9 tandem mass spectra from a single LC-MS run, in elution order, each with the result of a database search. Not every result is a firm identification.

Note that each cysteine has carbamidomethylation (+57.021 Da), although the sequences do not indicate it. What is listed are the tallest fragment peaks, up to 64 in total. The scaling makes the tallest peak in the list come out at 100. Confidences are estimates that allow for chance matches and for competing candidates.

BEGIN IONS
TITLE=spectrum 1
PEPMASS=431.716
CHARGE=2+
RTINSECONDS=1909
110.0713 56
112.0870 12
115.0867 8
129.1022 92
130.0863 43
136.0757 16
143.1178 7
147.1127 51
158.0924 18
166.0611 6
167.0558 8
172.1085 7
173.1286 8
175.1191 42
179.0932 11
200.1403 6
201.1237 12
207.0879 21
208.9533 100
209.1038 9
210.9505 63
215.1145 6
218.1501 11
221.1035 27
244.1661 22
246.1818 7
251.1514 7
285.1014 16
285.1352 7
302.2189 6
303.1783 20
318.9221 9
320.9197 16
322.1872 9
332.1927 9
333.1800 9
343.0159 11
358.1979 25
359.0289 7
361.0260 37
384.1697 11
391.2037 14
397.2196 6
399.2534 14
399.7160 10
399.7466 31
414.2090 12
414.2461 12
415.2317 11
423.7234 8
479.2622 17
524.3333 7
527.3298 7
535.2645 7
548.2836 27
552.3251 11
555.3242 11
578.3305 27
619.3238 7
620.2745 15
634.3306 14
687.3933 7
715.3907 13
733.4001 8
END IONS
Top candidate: M[+15.9949]HVFNAK (confidence 0.99)
Share of listed intensity explained: 36% | Residues whose order the peaks leave open: none
Fragment ions: 110.0713 imm(H), 129.1022 y1-H2O, 130.0863 y1-NH3, 147.1127 y1, 200.1403 y2-H2O, 201.1237 y2-NH3, 218.1501 y2, 221.1035 b2-CH4SO, 285.1014 b2, 332.1927 y3, 358.1979 y6++, 384.1697 b3, 399.7160 precursor-CH4SO++, 479.2622 y4, 578.3305 y5, 715.3907 y6

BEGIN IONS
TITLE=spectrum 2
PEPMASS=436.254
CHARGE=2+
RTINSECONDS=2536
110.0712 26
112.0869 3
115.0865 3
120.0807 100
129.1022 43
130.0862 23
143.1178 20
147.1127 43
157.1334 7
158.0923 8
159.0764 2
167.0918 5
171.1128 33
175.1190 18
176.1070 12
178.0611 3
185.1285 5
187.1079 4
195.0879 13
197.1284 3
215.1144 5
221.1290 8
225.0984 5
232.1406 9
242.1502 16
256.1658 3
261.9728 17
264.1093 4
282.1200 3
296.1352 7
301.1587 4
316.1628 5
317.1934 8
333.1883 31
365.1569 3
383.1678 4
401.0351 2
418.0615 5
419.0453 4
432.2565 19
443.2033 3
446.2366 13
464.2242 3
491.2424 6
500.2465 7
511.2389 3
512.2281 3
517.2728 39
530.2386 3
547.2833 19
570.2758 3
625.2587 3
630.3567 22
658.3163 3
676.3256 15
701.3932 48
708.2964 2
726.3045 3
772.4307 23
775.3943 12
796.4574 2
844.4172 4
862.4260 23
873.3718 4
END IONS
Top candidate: VAALAEAAR (confidence 0.99)
Share of listed intensity explained: 33% | Residues whose order the peaks leave open: none
Fragment ions: 112.0869 imm(R-NH3), 143.1178 a2, 158.0923 y1-NH3, 171.1128 b2, 175.1190 y1, 242.1502 b3, 256.1658 internal-AAL, 317.1934 y3, 446.2366 y4, 500.2465 y5-NH3, 517.2728 y5, 630.3567 y6, 701.3932 y7, 772.4307 y8

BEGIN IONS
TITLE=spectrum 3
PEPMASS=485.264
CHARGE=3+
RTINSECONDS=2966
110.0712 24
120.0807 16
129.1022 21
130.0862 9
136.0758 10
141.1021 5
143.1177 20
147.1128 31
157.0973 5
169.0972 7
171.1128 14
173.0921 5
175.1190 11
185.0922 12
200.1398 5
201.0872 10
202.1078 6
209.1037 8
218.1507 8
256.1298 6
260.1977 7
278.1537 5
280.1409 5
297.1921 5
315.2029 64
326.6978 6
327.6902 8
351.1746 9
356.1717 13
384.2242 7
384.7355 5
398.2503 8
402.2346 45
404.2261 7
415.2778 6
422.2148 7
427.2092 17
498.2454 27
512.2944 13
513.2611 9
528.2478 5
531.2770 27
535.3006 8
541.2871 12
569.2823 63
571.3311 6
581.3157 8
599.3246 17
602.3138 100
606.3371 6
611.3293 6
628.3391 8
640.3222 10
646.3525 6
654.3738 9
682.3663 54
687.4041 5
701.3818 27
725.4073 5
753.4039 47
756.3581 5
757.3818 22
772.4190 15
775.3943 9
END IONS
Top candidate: FAHAAALAVAESPAK (confidence 0.99)
Share of listed intensity explained: 78% | Residues whose order the peaks leave open: F1-H3
Fragment ions: 110.0712 imm(H), 120.0807 imm(F), 129.1022 y1-H2O, 130.0862 y1-NH3, 141.1021 internal-PA-CO, 143.1177 internal-AV-CO, 147.1128 y1, 157.0973 internal-SP-CO, 169.0972 internal-PA, 171.1128 internal-AV, 173.0921 internal-AE-CO, 185.0922 internal-SP, 200.1398 y2-H2O, 201.0872 internal-AE, 209.1037 internal-AH, 218.1507 y2, 256.1298 internal-SPA, 280.1409 internal-AHA, 297.1921 y3-H2O, 315.2029 y3, 351.1746 internal-AHAA, 356.1717 b3, 384.2242 y4-H2O, 402.2346 y4, 427.2092 b4, 498.2454 b5, 513.2611 y5-H2O, 531.2770 y5, 541.2871 a6, 569.2823 b6, 602.3138 y6, 654.3738 a7, 682.3663 b7, 701.3818 y7, 725.4073 a8, 753.4039 b8, 772.4190 y8

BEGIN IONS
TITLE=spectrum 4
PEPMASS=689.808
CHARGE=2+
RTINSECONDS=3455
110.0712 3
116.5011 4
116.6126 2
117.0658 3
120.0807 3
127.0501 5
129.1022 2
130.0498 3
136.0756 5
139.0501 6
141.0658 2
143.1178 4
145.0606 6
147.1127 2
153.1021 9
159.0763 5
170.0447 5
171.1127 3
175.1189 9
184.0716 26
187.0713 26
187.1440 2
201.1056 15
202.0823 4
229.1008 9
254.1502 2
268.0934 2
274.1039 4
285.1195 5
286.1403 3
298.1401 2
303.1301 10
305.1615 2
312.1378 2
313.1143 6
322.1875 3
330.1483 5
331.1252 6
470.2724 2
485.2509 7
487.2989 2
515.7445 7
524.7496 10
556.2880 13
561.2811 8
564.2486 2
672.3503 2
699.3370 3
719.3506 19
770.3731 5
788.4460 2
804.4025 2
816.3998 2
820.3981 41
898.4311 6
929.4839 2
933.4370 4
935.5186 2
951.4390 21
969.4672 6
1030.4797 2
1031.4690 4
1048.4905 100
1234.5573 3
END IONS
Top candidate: GSGEPMTYAYFR (confidence 0.99)
Share of listed intensity explained: 79% | Residues whose order the peaks leave open: G1-S2
Fragment ions: 117.0658 a2, 120.0807 imm(F), 127.0501 b2-H2O, 136.0756 imm(Y), 145.0606 b2, 159.0763 internal-GE-CO, 175.1189 y1, 184.0716 b3-H2O, 187.0713 internal-GE, 201.1056 internal-PM-CO, 202.0823 b3, 229.1008 internal-PM, 274.1039 internal-SGE, 303.1301 a4, 305.1615 y2-NH3, 312.1378 internal-PMT-H2O, 313.1143 b4-H2O, 322.1875 y2, 330.1483 internal-PMT, 331.1252 b4, 485.2509 y3, 515.7445 y8-H2O++, 524.7496 y8++, 556.2880 y4, 564.2486 internal-PMTYA, 719.3506 y5, 820.3981 y6, 933.4370 y7-H2O, 951.4390 y7, 1030.4797 y8-H2O, 1031.4690 y8-NH3, 1048.4905 y8, 1234.5573 y10

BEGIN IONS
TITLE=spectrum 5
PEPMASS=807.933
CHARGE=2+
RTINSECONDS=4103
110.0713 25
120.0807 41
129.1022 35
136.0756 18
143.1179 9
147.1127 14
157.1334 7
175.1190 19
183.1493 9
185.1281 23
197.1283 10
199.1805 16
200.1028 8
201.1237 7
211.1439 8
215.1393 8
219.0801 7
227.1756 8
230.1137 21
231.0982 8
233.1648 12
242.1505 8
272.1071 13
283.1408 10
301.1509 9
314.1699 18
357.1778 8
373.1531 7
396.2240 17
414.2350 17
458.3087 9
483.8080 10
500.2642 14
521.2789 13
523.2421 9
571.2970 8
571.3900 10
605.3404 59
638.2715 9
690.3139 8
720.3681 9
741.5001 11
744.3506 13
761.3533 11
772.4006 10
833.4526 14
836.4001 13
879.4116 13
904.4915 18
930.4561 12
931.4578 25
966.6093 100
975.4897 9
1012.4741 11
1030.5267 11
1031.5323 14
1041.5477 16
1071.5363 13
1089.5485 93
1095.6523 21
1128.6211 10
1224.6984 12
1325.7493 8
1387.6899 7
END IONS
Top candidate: MSATEEPQGILGIIR (confidence 0.99)
Share of listed intensity explained: 24% | Residues whose order the peaks leave open: M1-S2, P7-Q8, G9-I10, G12-I14
Fragment ions: 175.1190 y1, 219.0801 b2, 272.1071 b3-H2O, 283.1408 internal-PQG, 373.1531 b4-H2O, 396.2240 internal-PQGI, 458.3087 y4, 483.8080 y9++, 571.3900 y5, 741.5001 y7, 966.6093 y9, 1095.6523 y10, 1224.6984 y11, 1325.7493 y12

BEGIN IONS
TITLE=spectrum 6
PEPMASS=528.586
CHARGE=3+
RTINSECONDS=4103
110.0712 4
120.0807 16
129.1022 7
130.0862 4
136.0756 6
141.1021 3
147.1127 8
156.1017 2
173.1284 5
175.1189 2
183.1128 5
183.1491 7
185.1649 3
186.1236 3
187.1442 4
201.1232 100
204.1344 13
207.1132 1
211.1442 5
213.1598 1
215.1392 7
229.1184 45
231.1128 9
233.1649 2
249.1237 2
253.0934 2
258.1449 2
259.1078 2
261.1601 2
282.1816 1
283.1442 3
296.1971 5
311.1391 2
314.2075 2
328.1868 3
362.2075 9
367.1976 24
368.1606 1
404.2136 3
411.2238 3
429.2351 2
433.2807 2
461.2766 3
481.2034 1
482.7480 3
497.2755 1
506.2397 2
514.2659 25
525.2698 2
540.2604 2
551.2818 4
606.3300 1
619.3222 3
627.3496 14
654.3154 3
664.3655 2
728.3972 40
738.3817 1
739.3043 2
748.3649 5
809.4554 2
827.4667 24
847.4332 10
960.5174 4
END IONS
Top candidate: EFDLDHYLFGAEK (confidence 0.90)
Share of listed intensity explained: 14% | Residues whose order the peaks leave open: E1-F2, D3-L4, H6-Y7, G10-E12
Fragment ions: 110.0712 imm(H), 120.0807 imm(F), 129.1022 y1-H2O, 130.0862 y1-NH3, 136.0756 imm(Y), 147.1127 y1, 249.1237 a2, 258.1449 y2-H2O, 259.1078 b2-H2O, 404.2136 y4, 482.7480 y8++, 540.2604 y9++, 551.2818 y5, 654.3154 y11++, 664.3655 y6, 739.3043 b6-H2O
Probable second peptide in the scan: DLVTIFYGK, 2+, precursor 528.29. Ions: 204.1344 y2, 229.1184 b2, 328.1868 b3, 367.1976 y3, 429.2351 b4, 514.2659 y4, 627.3496 y5, 728.3972 y6, 827.4667 y7

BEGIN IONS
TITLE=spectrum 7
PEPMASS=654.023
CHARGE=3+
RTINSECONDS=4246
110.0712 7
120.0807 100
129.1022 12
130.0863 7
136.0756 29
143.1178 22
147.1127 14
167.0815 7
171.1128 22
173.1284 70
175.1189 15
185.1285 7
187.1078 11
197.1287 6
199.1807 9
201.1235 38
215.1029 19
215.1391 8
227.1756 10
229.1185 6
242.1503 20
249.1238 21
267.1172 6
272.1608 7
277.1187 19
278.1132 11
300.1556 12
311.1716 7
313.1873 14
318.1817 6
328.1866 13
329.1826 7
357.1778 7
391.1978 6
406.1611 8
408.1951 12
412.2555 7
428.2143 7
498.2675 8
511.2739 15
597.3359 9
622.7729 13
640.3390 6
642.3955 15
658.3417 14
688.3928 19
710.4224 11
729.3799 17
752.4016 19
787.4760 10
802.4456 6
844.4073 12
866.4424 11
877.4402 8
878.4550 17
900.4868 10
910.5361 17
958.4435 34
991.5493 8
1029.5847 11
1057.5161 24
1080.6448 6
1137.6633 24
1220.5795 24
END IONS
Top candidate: IGFFDSGVGGITVLHEAIK (confidence 0.90)
Share of listed intensity explained: 26% | Residues whose order the peaks leave open: I1-G2, F4-V8, G10-I11, T12-V13, H15-I18
Fragment ions: 110.0712 imm(H), 120.0807 imm(F), 129.1022 y1-H2O, 130.0863 y1-NH3, 143.1178 a2, 147.1127 y1, 171.1128 b2, 318.1817 b3, 597.3359 y5, 710.4224 y6, 910.5361 y8, 1080.6448 y10, 1137.6633 y11
Probable second peptide in the scan: SLAGLADIYVNDAFGAAHR, 3+, precursor 654.33. Ions: 175.1189 y1, 201.1235 b2, 272.1608 b3, 329.1826 b4, 511.2739 y5, 658.3417 y6, 729.3799 y7, 844.4073 y8, 958.4435 y9, 1057.5161 y10, 1220.5795 y11

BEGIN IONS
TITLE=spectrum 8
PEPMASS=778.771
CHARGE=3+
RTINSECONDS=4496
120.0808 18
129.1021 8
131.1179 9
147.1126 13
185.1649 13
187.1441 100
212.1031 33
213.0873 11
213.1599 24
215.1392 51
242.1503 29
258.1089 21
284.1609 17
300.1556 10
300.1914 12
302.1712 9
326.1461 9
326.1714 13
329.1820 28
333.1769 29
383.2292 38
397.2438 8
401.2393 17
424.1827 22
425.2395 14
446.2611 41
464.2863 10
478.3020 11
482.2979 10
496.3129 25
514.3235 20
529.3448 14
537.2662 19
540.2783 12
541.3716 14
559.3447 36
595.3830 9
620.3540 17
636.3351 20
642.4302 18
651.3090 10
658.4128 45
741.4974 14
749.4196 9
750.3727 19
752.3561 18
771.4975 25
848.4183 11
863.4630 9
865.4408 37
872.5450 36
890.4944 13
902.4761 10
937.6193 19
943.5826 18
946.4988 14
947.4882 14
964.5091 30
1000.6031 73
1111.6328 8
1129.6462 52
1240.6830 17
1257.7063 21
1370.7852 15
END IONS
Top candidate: TINPNPDIVLQEGATIVILGEK (confidence 0.99)
Share of listed intensity explained: 73% | Residues whose order the peaks leave open: T1-I2, P4-N5, P6-D7, G20-E21
Fragment ions: 129.1021 y1-H2O, 147.1126 y1, 185.1649 internal-IV-CO, 187.1441 a2, 212.1031 internal-NP, 213.0873 internal-PD, 213.1599 internal-IV, 215.1392 b2, 242.1503 internal-LQ, 258.1089 internal-QE, 300.1556 internal-LGE, 326.1461 internal-NPN, 326.1714 internal-PDI, 329.1820 b3, 333.1769 y3, 424.1827 internal-PNPD, 425.2395 internal-PDIV, 446.2611 y4, 537.2662 internal-PNPDI, 540.2783 b5, 559.3447 y5, 620.3540 y12-H2O++, 636.3351 internal-PNPDIV, 658.4128 y6, 752.3561 b7, 771.4975 y7, 848.4183 b8-NH3, 865.4408 b8, 872.5450 y8, 943.5826 y9, 946.4988 b9-H2O, 947.4882 b9-NH3, 964.5091 b9, 1000.6031 y10, 1111.6328 y11-H2O, 1129.6462 y11, 1240.6830 y12-NH3, 1257.7063 y12, 1370.7852 y13

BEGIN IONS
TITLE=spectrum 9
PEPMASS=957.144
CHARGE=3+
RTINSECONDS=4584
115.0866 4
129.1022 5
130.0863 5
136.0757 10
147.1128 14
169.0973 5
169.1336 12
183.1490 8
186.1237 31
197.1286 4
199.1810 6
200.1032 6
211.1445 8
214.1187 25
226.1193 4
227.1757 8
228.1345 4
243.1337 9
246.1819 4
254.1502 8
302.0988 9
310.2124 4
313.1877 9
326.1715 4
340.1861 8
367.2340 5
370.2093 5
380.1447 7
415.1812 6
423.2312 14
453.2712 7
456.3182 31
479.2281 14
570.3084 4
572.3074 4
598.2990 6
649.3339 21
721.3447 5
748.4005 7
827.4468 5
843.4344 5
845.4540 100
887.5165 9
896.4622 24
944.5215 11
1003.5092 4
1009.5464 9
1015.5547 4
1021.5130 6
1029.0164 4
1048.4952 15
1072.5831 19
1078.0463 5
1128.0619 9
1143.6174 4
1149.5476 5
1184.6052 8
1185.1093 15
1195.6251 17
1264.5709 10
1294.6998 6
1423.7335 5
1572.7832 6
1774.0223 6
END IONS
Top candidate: QFTEVLEGVVINYIDTPDGDQFEIK (confidence 0.60)
Fragment ions: 129.1022 y1-H2O, 130.0863 y1-NH3, 136.0757 imm(Y), 147.1128 y1, 1003.5092 b9, 1048.4952 y9, 1149.5476 y10, 1264.5709 y11

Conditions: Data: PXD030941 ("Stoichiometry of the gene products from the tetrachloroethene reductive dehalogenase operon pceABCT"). The sample originates from Dehalobacter restrictus. Proteins were proteolysed with trypsin. The instrument was Orbitrap Exploris 480, and the fragmentation method was HCD.